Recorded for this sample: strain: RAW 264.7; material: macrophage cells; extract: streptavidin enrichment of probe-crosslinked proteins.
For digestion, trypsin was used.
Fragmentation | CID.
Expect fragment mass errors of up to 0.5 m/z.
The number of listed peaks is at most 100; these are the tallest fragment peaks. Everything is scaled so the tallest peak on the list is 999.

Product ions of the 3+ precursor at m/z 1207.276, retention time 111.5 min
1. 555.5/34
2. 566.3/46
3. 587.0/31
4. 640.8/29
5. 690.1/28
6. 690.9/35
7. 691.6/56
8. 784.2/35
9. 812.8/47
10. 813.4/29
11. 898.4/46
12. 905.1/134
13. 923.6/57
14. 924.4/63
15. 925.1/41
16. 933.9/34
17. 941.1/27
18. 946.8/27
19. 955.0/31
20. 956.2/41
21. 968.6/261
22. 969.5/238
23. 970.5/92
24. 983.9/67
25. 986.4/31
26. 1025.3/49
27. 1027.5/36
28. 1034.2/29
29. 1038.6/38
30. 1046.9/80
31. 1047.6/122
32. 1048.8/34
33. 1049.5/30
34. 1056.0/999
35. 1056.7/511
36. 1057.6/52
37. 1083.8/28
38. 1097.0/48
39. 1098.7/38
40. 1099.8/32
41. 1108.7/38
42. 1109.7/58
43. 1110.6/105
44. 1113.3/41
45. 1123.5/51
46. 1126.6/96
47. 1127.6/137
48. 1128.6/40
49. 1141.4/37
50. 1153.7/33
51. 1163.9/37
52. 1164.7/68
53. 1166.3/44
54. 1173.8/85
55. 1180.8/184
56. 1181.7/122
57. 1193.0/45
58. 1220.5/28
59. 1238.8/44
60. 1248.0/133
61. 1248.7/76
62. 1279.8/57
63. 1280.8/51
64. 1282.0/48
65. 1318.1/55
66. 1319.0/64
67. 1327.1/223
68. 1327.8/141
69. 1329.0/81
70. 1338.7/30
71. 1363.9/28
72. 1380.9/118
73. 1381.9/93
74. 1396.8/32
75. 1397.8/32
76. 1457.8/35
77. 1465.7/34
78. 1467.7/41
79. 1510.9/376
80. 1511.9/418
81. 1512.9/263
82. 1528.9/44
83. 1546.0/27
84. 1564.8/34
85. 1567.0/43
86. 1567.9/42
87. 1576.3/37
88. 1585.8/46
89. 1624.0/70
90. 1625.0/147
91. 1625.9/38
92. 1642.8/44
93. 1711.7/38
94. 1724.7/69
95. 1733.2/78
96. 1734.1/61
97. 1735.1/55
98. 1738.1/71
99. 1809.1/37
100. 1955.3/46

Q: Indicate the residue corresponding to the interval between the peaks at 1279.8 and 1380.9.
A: The gap is 101.1, which matches threonine (T), residue mass 101.0.

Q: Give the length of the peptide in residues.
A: It has 31 residues.

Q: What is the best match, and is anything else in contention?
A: {"YVLTGRYDSAPATDGSGTALGWTVAWK[TMT6plex]NNYR": 0.99}

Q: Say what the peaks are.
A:
y(17)++	1056.0
b(14) 13C	1511.9
b(14)	1510.9
b(8)	968.6
y(23)++	1327.1
y(7)	1180.8
y(21)++	1248.0
y(7) 13C	1181.7
y(9)	1380.9
b(10)	1126.6
y(9) 13C	1381.9
y(17)-H2O++	1046.9
y(11)	1624.0
y(5)	923.6
y(8)	1279.8
y(8) 13C	1280.8
y(4)	566.3
y(10)	1567.0
y(18)++	1113.3
a(10)	1098.7
b(10)-H2O	1108.7
y(9)-NH3	1363.9

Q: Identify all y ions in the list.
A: y4, y5, y7, y8, y9, y10, y11, y17, y18, y21 and y23.